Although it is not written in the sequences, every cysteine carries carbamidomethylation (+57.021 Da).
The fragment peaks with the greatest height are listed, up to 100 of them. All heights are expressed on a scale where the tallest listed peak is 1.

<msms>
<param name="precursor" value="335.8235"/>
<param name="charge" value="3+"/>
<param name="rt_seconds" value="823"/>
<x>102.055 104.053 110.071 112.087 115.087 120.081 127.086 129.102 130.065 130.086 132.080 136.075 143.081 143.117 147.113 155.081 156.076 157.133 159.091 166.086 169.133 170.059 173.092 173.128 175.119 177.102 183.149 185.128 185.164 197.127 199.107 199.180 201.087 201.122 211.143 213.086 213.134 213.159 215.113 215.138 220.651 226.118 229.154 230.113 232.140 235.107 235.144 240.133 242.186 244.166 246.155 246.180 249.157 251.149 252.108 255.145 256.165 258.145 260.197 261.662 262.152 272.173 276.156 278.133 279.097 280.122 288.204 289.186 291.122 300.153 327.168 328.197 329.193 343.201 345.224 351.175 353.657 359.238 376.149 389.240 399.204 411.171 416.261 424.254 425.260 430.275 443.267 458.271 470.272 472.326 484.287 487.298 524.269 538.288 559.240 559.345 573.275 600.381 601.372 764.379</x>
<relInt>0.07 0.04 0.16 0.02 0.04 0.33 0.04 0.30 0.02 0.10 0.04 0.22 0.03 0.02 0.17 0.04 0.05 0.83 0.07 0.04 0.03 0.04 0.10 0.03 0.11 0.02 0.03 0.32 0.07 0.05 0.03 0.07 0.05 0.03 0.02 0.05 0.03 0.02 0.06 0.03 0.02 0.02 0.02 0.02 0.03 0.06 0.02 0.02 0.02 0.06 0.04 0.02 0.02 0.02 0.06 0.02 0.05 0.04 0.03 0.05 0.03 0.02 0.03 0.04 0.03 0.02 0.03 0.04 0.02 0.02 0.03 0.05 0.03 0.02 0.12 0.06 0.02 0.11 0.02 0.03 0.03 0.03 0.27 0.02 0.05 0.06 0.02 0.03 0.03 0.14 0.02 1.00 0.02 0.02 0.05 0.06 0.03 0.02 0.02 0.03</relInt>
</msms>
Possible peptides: {"ALDFCHSR": "secure, 99%"}
Modified residues: only the fixed ones
Chemical formula: C42H64N14O13S
Calculated mass: 1004.4498 Da
Backbone bonds with an ion: 6 of 7
Observed mass: 1004.449 Da
Order not fixed by the main ion series: A1-L2
Peak annotations:
175.119 y1
262.152 y2
399.204 y3
559.240 y4
280.122 y4++
353.657 y5++
411.171 y6++
185.128 b2
300.153 b3
157.133 a2
110.071 immonium H
112.087 immonium R-NH3
120.081 immonium F

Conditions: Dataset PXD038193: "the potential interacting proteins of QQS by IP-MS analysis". The biological material was derived from Arabidopsis thaliana. The study looks for proteins that interact with QQS in Arabidopsis anthers at flower stages 12-15. Anthers from plants overexpressing tagged QQS (35S:QQS-Flag or 35S:QQS-GFP) and from wild type were immunoprecipitated with anti-FLAG or anti-GFP and analysed by MS. Wild type serves as the background control for each tag. Conditions of this sample: material: anthers; time: flower stage 12-15; genotype: QQS overexpression (35S:QQS-Flag); extract: anti-FLAG immunoprecipitation. Enzyme: trypsin. Fragmentation: HCD; instrument: LTQ.